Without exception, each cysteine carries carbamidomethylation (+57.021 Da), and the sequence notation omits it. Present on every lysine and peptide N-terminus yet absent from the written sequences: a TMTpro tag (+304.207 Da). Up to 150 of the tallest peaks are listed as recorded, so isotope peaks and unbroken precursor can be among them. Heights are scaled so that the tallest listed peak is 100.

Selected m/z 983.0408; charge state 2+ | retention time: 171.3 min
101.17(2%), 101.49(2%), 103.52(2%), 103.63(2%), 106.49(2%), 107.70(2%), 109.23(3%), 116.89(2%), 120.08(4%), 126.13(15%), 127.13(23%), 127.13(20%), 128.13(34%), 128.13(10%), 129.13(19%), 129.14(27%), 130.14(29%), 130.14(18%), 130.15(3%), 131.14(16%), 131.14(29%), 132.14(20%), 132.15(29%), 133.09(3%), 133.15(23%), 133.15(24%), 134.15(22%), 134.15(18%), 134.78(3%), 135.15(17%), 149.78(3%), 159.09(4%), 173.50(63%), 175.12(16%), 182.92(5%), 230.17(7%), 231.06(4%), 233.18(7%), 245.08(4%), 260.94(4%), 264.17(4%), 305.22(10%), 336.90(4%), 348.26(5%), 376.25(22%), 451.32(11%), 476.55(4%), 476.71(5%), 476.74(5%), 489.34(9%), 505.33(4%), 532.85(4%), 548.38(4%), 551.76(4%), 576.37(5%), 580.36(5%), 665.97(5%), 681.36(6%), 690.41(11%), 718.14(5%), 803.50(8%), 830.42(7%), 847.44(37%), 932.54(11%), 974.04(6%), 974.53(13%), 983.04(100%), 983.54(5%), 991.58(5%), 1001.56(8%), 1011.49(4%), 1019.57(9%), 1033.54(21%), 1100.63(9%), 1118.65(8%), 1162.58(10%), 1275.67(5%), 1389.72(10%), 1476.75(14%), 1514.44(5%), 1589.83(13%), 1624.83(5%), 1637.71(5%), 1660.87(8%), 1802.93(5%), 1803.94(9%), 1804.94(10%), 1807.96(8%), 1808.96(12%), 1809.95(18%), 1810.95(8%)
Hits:
1. ALSNLESVPGGYNALR: 99%
Modifications: only the fixed ones
Elemental formula: C80[13C]7H142N22[15N]2O27
Error: +0.9 ppm
Bonds covered: 9 of 15
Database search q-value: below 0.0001
Protein match: Ubiquilin-4 (Ubqln4, Q99NB8)
Protein positions: 263-278
Measured neutral mass: 1964.067 Da
Order not shown by the fragments: P9-L15
Peak assignments: 126.13 reporter | 127.13 reporter | 127.13 reporter | 128.13 reporter | 128.13 reporter | 129.13 reporter | 129.14 reporter | 130.14 reporter | 130.14 reporter | 130.15 reporter | 131.14 reporter | 131.14 reporter | 132.14 reporter | 132.15 reporter | 133.15 reporter | 133.15 reporter | 134.15 reporter | 134.15 reporter | 135.15 reporter | 175.12 y1 | 305.22 tag ion | 348.26 a1 | 376.25 b1 | 489.34 b2 | 548.38 a3 | 576.37 b3 | 690.41 b4 | 803.50 b5 | 830.42 y8-NH3 | 847.44 y8 | 932.54 b6 | 974.04 prec-H2O++ | 974.53 prec-NH3++ | 983.04 prec++ | 983.54 prec++ 13C | 991.58 a7 | 1001.56 b7-H2O | 1019.57 b7 | 1033.54 y10 | 1100.63 b8-H2O | 1118.65 b8 | 1162.58 y11 | 1275.67 y12 | 1389.72 y13 | 1476.75 y14 | 1589.83 y15 | 1660.87 b14-NH3

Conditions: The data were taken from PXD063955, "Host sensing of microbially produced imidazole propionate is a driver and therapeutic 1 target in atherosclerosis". Sample: Mus musculus. Proteins were cut into peptides with trypsin. Precursors were fragmented using HCD; instrument: Orbitrap Fusion.